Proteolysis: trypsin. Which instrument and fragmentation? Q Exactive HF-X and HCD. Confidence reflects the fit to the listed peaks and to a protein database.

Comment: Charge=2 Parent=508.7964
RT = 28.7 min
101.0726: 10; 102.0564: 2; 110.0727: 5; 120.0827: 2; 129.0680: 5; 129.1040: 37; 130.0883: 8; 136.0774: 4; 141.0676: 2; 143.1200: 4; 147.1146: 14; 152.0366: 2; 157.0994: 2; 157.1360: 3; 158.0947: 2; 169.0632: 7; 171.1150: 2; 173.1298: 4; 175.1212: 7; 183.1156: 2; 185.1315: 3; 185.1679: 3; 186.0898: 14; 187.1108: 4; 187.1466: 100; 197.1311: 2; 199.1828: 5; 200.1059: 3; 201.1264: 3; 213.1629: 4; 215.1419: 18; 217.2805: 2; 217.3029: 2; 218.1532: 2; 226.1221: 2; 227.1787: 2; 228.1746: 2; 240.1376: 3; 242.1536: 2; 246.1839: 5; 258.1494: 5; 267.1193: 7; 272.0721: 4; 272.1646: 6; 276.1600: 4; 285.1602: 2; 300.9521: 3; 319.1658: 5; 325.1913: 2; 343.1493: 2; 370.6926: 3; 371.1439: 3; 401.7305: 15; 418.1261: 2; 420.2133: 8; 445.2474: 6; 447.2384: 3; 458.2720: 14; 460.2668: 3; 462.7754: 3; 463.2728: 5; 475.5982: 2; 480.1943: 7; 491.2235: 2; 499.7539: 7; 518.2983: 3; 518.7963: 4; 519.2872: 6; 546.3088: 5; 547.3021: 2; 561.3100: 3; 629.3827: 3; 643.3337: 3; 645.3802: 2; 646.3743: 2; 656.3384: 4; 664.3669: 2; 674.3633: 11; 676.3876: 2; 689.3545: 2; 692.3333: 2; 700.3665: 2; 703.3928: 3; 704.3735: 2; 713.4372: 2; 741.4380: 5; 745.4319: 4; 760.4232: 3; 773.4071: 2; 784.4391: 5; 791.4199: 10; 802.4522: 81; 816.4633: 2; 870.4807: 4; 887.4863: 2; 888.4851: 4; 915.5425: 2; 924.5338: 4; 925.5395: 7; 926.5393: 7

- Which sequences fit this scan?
  TLGALREEK
Confidence in the match: confident
Not ruled out: nothing close

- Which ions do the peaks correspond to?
  147.1146 (y1), 276.1600 (y2), 561.3100 (y4), 745.4319 (y6), 802.4522 (y7), 401.7305 (y7^2+), 915.5425 (y8), 458.2720 (y8^2+), 215.1419 (b2), 272.1646 (b3), 741.4380 (b7), 870.4807 (b8), 129.1040 (y1-H2O), 130.0883 (y1-NH3), 258.1494 (y2-H2O), 784.4391 (y7-H2O), 197.1311 (b2-H2O), 325.1913 (b4-H2O), 187.1466 (a2), 713.4372 (a7), 101.0726 (int(GA-CO)), 129.0680 (int(GA)), 143.1200 (int(LG-CO)), 157.1360 (int(AL-CO)), 171.1150 (int(LG)), 185.1315 (int(AL)), 242.1536 (int(LGA)), 102.0564 (E immonium)

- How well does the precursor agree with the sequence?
  Computed m/z 508.7904, giving +11.8 ppm error.

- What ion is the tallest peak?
  m/z: 187.1466 | Ion: a2 | Description: the first 2 residues (TL), charge 1+, minus CO

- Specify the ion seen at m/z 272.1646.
  The annotation at m/z 272.1646 is b3, which stands for the first 3 residues (TLG), charge 1+.

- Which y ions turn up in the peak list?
  y1, y2, y4, y6, y7 and y8.